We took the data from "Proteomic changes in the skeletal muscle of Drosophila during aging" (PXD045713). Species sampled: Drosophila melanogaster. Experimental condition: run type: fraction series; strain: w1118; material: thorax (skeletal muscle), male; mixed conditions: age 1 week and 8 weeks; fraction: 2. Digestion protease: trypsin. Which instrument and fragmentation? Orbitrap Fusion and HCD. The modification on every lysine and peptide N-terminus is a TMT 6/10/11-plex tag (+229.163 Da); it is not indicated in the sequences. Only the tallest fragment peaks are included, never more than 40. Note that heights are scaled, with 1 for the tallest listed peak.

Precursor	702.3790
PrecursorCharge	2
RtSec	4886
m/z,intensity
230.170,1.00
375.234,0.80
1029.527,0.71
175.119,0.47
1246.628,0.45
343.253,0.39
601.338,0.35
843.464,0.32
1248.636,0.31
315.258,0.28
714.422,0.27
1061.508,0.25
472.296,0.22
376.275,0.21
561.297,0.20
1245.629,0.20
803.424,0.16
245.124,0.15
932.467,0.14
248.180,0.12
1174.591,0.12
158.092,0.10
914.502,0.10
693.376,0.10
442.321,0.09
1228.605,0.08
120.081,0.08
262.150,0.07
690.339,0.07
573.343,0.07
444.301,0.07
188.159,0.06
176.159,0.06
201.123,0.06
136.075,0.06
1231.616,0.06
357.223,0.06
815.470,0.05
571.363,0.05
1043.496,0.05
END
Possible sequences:
  IEELEADLSR | 0.99
Modifications: only the fixed ones | Monoisotopic mass: 1402.7507 Da | Error: -5.1 ppm | Intensity explained: 77% | Bonds covered: 9 of 9 | Residues the ladder does not order: none
Interpreted peaks:
158.092 y1-NH3
175.119 y1
201.123 int(LS)
230.170 intact tag
245.124 y2-NH3
262.150 y2
315.258 a1
343.253 b1
357.223 y3-H2O
375.234 y3
444.301 a2
472.296 b2
561.297 y5
573.343 a3
601.338 b3
690.339 y6
693.376 precursor-H2O++
714.422 b4
803.424 y7
815.470 a5
843.464 b5
914.502 b6
932.467 y8
1029.527 b7
1043.496 y9-H2O
1061.508 y9